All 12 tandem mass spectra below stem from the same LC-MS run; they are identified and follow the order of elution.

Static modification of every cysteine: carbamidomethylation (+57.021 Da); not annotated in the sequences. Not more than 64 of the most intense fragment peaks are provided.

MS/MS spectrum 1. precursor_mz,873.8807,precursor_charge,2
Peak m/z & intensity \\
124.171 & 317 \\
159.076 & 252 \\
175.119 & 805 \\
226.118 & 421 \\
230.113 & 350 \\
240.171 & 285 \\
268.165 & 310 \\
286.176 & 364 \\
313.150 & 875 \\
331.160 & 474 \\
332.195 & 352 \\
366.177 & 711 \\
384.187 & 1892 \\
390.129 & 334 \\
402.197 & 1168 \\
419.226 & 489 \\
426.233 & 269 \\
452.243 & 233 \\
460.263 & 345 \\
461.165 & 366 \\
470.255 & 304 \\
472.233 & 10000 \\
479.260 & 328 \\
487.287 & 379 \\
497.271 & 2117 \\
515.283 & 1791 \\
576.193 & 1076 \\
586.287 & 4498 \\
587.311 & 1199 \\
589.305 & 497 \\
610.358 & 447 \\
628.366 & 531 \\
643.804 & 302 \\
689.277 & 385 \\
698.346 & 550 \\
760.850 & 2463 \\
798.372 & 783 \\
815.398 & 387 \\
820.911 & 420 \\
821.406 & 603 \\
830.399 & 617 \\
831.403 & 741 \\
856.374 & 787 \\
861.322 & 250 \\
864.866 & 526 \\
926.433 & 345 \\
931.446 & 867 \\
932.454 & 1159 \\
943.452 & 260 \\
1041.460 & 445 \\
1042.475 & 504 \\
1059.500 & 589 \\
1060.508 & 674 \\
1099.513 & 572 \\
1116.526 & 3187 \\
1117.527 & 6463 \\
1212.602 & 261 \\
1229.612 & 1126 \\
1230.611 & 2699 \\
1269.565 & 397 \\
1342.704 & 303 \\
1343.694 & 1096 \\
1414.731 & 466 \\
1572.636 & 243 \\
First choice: [Gln->pyro-Glu]-QDYADIDGAPEERER (0.99)
PTMs: cyclisation to pyroglutamate on the N-terminus | Precursor mass error: -1.4 ppm | Explained intensity: 39% | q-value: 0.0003 | Observed mass: 1745.747 Da
Marked peaks:
  175.119 y1
  226.118 int GAP
  390.129 b3
  460.263 y3
  461.165 b4
  472.233 y8^2
  576.193 b5
  586.287 y10^2
  589.305 y4
  643.804 y11^2
  689.277 b6
  760.850 y13^2
  798.372 y6-NH3
  815.398 y6
  861.322 b8
  864.866 prec-H2O^2
  926.433 y8-NH3
  943.452 y8
  1041.460 y9-NH3
  1269.565 y11-NH3
  1572.636 b14

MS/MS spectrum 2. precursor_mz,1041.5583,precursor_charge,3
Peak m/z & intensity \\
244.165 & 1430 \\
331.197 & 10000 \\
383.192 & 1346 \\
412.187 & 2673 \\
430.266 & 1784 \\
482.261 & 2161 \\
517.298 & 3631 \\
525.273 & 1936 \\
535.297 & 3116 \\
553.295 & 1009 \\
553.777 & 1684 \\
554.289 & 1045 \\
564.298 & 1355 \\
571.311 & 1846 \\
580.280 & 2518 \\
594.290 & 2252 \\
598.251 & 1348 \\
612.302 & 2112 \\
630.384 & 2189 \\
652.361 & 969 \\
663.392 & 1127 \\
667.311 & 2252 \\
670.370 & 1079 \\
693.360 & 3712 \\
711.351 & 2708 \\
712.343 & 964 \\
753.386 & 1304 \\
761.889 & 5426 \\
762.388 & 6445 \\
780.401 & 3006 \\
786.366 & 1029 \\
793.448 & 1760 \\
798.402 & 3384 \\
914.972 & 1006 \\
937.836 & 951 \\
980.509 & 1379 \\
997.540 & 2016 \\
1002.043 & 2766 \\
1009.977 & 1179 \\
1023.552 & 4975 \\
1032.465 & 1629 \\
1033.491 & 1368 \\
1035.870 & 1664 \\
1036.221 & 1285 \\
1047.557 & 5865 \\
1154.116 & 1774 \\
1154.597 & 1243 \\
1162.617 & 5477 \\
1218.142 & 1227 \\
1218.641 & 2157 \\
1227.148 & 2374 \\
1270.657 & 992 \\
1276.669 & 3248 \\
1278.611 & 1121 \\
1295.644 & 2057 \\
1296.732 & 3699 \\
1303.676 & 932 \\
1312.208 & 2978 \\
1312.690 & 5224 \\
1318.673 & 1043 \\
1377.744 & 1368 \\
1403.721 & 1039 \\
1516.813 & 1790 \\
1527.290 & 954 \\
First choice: AIESVAVEPSHSPVITQTINGETVKPGPHK (0.90)
PTMs: none | Precursor mass error: +3.9 ppm | Explained intensity: 32% | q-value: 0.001 | Observed mass: 3121.653 Da
Marked peaks:
  383.192 b4-H2O
  482.261 b5-H2O
  535.297 y5
  553.295 b6-H2O
  571.311 b6
  652.361 b7-H2O
  663.392 y6
  670.370 b7
  693.360 b14-H2O^2
  914.972 b18-H2O^2
  980.509 b19^2
  1002.043 y19^2
  1035.870 prec-NH3^3
  1154.116 y22-NH3^2
  1162.617 y22^2
  1218.142 y23-H2O^2
  1218.641 y23-NH3^2
  1227.148 y23^2
  1276.669 y24^2
  1303.676 y25-NH3^2
  1312.208 y25^2
  1377.744 y13
  1403.721 b14
  1516.813 b15

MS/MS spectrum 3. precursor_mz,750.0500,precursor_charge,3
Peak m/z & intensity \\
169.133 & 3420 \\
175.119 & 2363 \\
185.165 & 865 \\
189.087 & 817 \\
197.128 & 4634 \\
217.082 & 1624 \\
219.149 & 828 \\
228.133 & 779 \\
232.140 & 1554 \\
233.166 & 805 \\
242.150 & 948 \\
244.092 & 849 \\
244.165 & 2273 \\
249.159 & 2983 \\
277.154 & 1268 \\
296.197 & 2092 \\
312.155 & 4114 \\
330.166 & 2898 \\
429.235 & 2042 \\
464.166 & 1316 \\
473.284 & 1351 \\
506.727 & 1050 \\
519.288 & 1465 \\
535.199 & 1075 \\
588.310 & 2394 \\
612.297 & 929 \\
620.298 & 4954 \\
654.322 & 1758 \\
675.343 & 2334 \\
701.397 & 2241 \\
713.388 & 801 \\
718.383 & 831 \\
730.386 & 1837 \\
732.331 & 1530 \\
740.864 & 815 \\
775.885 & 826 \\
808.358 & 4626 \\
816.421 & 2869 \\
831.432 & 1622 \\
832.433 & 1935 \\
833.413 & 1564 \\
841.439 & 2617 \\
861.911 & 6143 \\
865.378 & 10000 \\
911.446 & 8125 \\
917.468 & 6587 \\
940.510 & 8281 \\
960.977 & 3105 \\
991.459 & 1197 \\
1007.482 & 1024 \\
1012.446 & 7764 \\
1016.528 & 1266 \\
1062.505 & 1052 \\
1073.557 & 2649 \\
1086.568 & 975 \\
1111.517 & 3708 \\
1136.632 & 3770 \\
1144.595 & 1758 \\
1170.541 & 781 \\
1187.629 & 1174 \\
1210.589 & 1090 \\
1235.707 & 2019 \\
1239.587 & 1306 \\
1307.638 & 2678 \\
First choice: LYPANATTNSAAGVTDLDQIGR (0.90)
PTMs: none | Precursor mass error: +6.7 ppm | Explained intensity: 19% | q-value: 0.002 | Observed mass: 2247.128 Da
Marked peaks:
  175.119 y1
  232.140 y2
  249.159 a2
  277.154 b2
  473.284 y4
  588.310 y5
  701.397 y6
  816.421 y7
  917.468 y8
  1016.528 y9
  1073.557 y10
  1144.595 y11

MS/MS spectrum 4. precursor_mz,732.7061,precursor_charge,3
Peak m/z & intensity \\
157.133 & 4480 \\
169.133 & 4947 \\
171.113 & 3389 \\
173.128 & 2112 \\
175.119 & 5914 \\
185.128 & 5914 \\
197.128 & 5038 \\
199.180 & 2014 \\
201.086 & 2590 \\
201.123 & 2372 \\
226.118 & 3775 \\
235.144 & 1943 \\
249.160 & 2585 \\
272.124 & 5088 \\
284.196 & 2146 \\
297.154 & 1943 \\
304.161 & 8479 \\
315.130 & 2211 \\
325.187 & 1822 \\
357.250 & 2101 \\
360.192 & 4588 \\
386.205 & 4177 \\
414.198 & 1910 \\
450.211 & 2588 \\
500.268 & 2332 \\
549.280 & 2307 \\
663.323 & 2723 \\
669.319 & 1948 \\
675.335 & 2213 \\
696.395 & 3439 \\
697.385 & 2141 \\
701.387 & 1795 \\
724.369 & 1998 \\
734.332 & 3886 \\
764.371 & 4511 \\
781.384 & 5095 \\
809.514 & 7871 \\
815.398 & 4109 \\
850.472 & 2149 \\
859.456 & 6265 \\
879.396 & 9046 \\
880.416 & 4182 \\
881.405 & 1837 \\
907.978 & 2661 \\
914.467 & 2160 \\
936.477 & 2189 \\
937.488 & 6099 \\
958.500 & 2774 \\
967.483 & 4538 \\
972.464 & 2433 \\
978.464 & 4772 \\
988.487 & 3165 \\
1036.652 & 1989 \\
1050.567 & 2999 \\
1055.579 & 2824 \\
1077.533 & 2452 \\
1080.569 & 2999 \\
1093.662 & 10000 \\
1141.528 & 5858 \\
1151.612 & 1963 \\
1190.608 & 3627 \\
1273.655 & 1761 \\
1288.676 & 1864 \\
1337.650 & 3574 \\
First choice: IAVTDPVYPVYVDTNVM[Oxidation]AGR (0.99)
PTMs: oxidation on M17 | Precursor mass error: +1.5 ppm | Explained intensity: 38% | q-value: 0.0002 | Observed mass: 2195.096 Da
Marked peaks:
  157.133 a2
  175.119 y1
  185.128 b2
  284.196 b3
  360.192 int PVY
  450.211 y4
  500.268 b5
  549.280 y5
  663.323 y6
  675.335 int PVYVDT
  696.395 b7
  764.371 y7
  815.398 y8-CH4SO
  859.456 b8
  879.396 y8
  914.467 y9-CH4SO
  978.464 y9
  1055.579 b10
  1077.533 y10-CH4SO
  1141.528 y10
  1273.655 y12-CH4SO
  1337.650 y12

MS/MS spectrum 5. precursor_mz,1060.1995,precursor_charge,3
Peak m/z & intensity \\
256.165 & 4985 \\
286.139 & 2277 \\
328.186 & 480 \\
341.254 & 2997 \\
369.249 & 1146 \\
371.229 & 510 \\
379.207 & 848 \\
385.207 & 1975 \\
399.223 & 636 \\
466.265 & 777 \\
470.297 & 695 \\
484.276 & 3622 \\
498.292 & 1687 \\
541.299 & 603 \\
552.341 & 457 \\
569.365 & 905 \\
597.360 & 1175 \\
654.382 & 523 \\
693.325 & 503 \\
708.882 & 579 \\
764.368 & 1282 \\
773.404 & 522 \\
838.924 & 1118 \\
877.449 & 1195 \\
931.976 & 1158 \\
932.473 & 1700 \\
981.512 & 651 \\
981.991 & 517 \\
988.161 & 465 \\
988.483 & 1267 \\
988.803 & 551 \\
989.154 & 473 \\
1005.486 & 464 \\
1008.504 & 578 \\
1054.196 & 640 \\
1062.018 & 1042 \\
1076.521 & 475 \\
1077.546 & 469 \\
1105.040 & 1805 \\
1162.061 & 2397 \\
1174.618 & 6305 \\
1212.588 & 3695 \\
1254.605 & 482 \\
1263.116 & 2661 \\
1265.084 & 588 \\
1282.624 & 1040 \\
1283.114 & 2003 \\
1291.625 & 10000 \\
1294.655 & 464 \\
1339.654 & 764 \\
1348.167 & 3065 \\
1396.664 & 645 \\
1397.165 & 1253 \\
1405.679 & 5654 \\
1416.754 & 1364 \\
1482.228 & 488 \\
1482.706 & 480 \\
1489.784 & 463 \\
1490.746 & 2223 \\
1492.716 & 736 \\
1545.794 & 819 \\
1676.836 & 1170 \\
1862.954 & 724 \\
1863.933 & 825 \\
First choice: VVGIDLGTTNSCVSVMEGGKPTVIANAEGFR (0.99)
PTMs: only the fixed ones | Precursor mass error: -1.0 ppm | Explained intensity: 85% | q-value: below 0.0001 | Observed mass: 3177.577 Da
Marked peaks:
  256.165 b3
  286.139 int GID
  341.254 a4
  369.249 b4
  379.207 y3
  385.207 int VGID
  399.223 int GIDL
  466.265 b5-H2O
  484.276 b5
  569.365 a6
  597.360 b6
  654.382 b7
  693.325 y6
  708.882 y14^2
  764.368 y7
  773.404 y15^2
  838.924 y16^2
  877.449 y8
  931.976 y18^2
  932.473 y18^2 isotope
  981.512 y19^2
  1054.196 prec-H2O^3
  1105.040 y21^2
  1162.061 y22^2
  1174.618 y11
  1212.588 y23^2
  1254.605 y24-NH3^2
  1263.116 y24^2
  1282.624 y25-H2O^2
  1283.114 y25-NH3^2
  1291.625 y25^2
  1339.654 y26-NH3^2
  1348.167 y26^2
  1396.664 y27-H2O^2
  1397.165 y27-NH3^2
  1405.679 y27^2
  1416.754 y14
  1482.228 y29-NH3^2
  1490.746 y29^2
  1545.794 y15
  1676.836 y16
  1862.954 y18

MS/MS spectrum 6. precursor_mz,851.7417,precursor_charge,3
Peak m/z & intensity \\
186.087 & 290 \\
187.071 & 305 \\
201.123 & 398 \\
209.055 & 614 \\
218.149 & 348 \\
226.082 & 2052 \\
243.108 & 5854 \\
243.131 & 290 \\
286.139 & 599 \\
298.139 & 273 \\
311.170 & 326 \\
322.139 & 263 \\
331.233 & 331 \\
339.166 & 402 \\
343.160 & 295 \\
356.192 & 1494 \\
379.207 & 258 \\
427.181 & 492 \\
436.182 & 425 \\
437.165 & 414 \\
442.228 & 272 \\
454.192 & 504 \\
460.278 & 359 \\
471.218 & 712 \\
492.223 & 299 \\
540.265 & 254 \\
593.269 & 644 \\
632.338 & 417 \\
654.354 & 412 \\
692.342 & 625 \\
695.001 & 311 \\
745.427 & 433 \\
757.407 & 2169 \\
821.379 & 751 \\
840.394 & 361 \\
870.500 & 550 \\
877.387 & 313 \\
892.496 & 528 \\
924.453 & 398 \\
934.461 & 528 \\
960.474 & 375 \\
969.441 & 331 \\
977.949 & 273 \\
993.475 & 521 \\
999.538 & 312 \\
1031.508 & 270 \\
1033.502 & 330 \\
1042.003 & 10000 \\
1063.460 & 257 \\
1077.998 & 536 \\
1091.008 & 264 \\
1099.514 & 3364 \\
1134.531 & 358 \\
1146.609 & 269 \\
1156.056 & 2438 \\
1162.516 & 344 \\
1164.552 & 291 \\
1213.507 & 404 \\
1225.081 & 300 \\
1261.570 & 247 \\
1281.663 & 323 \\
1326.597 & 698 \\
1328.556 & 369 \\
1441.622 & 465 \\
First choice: EGVISLEEGKSMETELEVTEGMR (0.90)
PTMs: none | Precursor mass error: +1.8 ppm | Explained intensity: 12% | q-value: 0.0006 | Observed mass: 2552.203 Da
Marked peaks:
  187.071 b2
  286.139 b3
  492.223 y4
  593.269 y5
  692.342 y6
  821.379 y7
  840.394 y15-NH3^2
  934.461 y8
  977.949 y17^2
  1031.508 b19^2
  1077.998 y19^2
  1134.531 y20^2
  1164.552 y10

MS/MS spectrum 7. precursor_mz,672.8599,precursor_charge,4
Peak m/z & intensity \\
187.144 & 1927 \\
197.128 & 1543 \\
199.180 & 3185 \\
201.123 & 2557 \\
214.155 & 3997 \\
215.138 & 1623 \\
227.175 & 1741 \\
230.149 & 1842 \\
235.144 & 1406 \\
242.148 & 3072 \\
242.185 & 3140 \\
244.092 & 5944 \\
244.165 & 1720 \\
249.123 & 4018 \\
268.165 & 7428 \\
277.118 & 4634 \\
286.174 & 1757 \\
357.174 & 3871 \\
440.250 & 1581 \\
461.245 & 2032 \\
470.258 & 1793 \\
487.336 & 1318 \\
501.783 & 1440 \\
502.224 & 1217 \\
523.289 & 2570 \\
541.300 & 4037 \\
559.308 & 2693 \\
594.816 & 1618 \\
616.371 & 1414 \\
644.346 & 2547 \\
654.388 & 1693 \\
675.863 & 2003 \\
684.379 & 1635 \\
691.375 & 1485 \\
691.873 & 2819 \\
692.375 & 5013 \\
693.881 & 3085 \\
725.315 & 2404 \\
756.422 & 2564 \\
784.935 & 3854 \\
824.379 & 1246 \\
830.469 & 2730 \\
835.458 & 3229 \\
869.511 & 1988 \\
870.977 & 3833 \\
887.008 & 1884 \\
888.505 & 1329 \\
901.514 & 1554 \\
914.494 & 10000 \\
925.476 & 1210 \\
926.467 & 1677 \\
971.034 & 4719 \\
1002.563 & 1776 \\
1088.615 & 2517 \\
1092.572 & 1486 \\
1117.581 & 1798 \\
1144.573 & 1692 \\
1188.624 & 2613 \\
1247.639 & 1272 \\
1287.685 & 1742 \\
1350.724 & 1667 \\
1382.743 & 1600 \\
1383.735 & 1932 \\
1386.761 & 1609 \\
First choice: [Acetyl]-ATLLDQLSAM[Oxidation]TVVVADTGDLEAIRK (0.90)
PTMs: acetylation on the N-terminus and oxidation on M10 | Precursor mass error: +2.0 ppm | Explained intensity: 17% | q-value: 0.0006 | Observed mass: 2687.410 Da
Marked peaks:
  487.336 y4
  501.783 y9^2
  594.816 y11^2
  616.371 y5
  644.346 y12^2
  693.881 y13^2
  784.935 y15-H2O^2
  901.514 y8
  1002.563 y9
  1117.581 y10
  1188.624 y11
  1287.685 y12
  1383.735 b13-H2O
  1386.761 y13

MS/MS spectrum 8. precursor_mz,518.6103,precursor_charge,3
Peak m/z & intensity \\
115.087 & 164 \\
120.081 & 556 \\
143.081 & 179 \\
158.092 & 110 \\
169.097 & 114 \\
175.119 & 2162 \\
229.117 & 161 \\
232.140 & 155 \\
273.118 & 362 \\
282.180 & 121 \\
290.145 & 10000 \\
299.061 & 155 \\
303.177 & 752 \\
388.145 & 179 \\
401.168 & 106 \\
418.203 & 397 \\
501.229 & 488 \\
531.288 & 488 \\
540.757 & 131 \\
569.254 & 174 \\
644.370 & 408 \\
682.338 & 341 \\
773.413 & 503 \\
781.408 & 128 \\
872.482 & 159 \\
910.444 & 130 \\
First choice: AAEEPALVELLDQR (0.99)
PTMs: none | Precursor mass error: -0.4 ppm | Explained intensity: 34% | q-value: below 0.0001 | Observed mass: 1552.809 Da
Marked peaks:
  115.087 a2
  143.081 b2
  158.092 y1-NH3
  175.119 y1
  282.180 int PAL
  303.177 y2
  401.168 b4
  418.203 y3
  531.288 y4
  569.254 b6
  644.370 y5
  682.338 b7
  773.413 y6
  781.408 b8
  872.482 y7
  910.444 b9

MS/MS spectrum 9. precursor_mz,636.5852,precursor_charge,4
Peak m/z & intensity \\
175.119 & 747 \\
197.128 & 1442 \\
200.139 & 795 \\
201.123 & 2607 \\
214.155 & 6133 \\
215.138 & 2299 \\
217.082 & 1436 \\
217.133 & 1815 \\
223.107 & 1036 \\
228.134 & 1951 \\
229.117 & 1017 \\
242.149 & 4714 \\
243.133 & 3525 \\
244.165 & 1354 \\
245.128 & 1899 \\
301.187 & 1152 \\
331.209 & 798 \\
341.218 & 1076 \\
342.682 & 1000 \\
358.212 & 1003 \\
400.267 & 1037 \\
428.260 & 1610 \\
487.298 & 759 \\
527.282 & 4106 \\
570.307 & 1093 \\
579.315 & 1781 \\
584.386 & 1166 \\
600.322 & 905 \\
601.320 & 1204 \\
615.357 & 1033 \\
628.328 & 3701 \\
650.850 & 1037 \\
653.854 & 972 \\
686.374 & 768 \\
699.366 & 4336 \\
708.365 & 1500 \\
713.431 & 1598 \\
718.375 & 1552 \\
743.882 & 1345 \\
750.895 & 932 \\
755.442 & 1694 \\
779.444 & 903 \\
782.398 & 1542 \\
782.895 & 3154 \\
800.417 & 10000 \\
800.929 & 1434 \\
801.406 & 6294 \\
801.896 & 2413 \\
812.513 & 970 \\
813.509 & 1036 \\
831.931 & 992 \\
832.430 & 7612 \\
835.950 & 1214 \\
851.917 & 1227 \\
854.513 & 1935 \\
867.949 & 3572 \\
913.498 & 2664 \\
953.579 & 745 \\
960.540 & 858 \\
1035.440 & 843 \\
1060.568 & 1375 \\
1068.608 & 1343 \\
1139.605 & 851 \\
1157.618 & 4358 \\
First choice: IELSSATQSEINLPFITATPEGPK (0.90)
PTMs: none | Precursor mass error: -1.9 ppm | Explained intensity: 37% | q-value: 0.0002 | Observed mass: 2542.312 Da
Marked peaks:
  215.138 a2
  243.133 b2
  244.165 y2
  301.187 y3
  341.218 int INL
  358.212 int LPF
  527.282 y5
  570.307 y11-H2O^2
  579.315 y11^2
  601.320 b6
  628.328 y6
  699.366 y7
  782.398 y8-H2O
  800.417 y8
  913.498 y9
  1060.568 y10
  1139.605 y11-H2O
  1157.618 y11

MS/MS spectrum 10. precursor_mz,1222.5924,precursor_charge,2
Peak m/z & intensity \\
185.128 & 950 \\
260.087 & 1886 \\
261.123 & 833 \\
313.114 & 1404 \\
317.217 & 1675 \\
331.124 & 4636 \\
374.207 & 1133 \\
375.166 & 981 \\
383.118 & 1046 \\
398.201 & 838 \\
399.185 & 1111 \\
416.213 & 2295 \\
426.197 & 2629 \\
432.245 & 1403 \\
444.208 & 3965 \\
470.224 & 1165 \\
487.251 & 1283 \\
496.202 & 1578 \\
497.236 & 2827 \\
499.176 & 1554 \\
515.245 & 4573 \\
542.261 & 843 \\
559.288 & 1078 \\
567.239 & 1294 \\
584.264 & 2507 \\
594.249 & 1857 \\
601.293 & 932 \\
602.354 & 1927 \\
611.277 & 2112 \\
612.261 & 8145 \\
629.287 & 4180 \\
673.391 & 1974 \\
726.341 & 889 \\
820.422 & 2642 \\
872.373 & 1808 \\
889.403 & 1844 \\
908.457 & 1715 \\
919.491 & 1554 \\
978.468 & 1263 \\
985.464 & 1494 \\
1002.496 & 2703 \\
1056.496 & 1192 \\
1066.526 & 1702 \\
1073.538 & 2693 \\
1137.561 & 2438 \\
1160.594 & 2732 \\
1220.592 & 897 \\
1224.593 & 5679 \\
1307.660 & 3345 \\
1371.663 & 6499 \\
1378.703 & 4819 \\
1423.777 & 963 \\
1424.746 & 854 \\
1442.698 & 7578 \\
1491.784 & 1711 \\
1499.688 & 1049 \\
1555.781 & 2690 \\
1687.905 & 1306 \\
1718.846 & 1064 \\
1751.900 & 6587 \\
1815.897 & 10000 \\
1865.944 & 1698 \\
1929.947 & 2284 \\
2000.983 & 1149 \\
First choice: SGDALANPYLAFSAM[Oxidation]VM[Oxidation]AGLDGIK (0.99)
PTMs: oxidation on M15 and oxidation on M17 | Precursor mass error: -2.5 ppm | Explained intensity: 85% | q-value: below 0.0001 | Observed mass: 2443.170 Da
Marked peaks:
  185.128 int AL
  260.087 b3
  261.123 int PY
  313.114 b4-H2O
  317.217 y3
  331.124 b4
  374.207 int PYL
  375.166 int NPY
  416.213 a5
  426.197 b5-H2O
  432.245 y4
  444.208 b5
  487.251 a6
  497.236 b6-H2O
  515.245 b6
  601.293 a7
  602.354 y6
  611.277 b7-H2O
  612.261 b7-NH3
  629.287 b7
  673.391 y7
  726.341 b8
  820.422 y8
  872.373 b9-NH3
  889.403 b9
  908.457 y17^2
  919.491 y9
  985.464 b10-NH3
  1002.496 b10
  1056.496 b11-NH3
  1066.526 y10
  1137.561 y11
  1160.594 y12-CH4SO
  1220.592 b12
  1224.593 y12
  1307.660 y13-CH4SO
  1371.663 y13
  1378.703 y14-CH4SO
  1442.698 y14
  1491.784 y15-CH4SO
  1555.781 y15
  1718.846 y16
  1751.900 y17-CH4SO
  1815.897 y17
  1865.944 y18-CH4SO
  1929.947 y18
  2000.983 y19

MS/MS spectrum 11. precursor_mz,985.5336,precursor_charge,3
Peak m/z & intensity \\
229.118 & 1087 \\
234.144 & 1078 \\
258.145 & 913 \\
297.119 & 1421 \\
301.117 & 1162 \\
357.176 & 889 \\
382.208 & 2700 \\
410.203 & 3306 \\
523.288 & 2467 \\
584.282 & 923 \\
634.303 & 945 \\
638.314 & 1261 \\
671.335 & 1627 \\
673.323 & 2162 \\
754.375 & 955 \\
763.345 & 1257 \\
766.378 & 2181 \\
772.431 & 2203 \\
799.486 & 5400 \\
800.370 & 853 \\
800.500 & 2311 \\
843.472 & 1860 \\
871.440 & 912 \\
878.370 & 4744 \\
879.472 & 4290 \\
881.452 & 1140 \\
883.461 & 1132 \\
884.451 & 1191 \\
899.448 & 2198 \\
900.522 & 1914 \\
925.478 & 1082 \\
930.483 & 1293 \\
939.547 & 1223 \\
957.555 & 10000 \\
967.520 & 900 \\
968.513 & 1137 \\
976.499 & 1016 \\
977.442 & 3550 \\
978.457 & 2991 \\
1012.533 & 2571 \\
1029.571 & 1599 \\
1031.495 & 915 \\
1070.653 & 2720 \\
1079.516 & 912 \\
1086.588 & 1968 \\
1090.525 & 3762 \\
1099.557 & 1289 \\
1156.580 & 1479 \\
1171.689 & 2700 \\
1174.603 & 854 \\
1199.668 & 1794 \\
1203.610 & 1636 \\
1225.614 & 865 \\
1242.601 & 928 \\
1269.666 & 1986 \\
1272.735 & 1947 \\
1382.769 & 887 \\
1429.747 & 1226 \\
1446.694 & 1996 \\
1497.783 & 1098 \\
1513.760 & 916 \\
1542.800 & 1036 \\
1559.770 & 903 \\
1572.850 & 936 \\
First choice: KEADQVEVLSGLLDGQTTLGTPIAMLVR (0.99)
PTMs: none | Precursor mass error: -0.2 ppm | Explained intensity: 38% | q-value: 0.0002 | Observed mass: 2953.579 Da
Marked peaks:
  258.145 b2
  357.176 int QVE
  671.335 b6
  799.486 y7
  800.370 b7
  843.472 y16^2
  883.461 b17-H2O^2
  899.448 b8
  900.522 y8
  939.547 y9-H2O
  957.555 y9
  1012.533 b9
  1070.653 y10
  1099.557 b10
  1156.580 b11
  1171.689 y11
  1269.666 b12
  1272.735 y12
  1382.769 b13
  1497.783 b14
  1572.850 y15

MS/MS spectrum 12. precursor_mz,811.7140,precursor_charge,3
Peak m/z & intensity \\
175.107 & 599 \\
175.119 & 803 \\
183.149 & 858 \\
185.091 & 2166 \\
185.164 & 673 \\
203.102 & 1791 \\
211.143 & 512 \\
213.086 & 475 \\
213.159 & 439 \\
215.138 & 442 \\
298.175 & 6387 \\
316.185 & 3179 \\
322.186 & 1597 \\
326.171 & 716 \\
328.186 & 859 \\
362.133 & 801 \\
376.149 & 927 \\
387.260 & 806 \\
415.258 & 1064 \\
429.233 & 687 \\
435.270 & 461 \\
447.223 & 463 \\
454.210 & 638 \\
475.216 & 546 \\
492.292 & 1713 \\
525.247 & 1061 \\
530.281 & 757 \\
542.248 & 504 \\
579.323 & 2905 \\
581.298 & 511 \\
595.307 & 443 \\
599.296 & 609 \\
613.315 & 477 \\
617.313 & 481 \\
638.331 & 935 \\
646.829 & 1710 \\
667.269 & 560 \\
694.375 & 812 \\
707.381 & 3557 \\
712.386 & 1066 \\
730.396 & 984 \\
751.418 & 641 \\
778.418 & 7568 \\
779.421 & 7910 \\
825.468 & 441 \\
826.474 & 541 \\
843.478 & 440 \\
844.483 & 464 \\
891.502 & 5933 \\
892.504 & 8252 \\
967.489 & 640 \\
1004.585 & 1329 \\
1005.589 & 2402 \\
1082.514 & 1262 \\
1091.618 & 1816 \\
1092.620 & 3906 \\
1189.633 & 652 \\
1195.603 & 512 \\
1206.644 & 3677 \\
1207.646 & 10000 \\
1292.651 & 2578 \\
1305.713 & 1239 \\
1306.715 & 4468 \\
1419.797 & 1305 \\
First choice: DTYWTPDYVPLDTDLLACFK (0.90)
PTMs: only the fixed ones | Precursor mass error: -1.8 ppm | Explained intensity: 10% | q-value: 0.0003 | Observed mass: 2432.120 Da
Marked peaks:
  362.133 b3-H2O
  454.210 y3
  525.247 y4
  638.331 y5
  646.829 y11^2
  667.269 b5
  751.418 y6
  967.489 y8
  1082.514 y9
  1195.603 y10
  1292.651 y11
Probable second peptide in the scan: TTLVDSLLAQSGIFR, charge 2, m/z 810.95; its peaks: y1 175.119, b2 203.102, b3 316.185, y2 322.186, y3 435.270, y4 492.292, b5 530.281, y5 579.323, b6 617.313, y6 707.381, b7 730.396, y7 778.418, b8 843.478, y8 891.502, y9 1004.585, y10 1091.618, y11 1206.644, y12 1305.713

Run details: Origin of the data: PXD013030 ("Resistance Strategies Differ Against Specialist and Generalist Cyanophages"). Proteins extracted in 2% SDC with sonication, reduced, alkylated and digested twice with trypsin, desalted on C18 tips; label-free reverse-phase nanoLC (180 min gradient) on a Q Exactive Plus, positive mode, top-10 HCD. Experimental condition: organism: Synechococcus; treatment: uninfected. Enzyme used for proteolysis: trypsin. MS2 fragmentation method: HCD.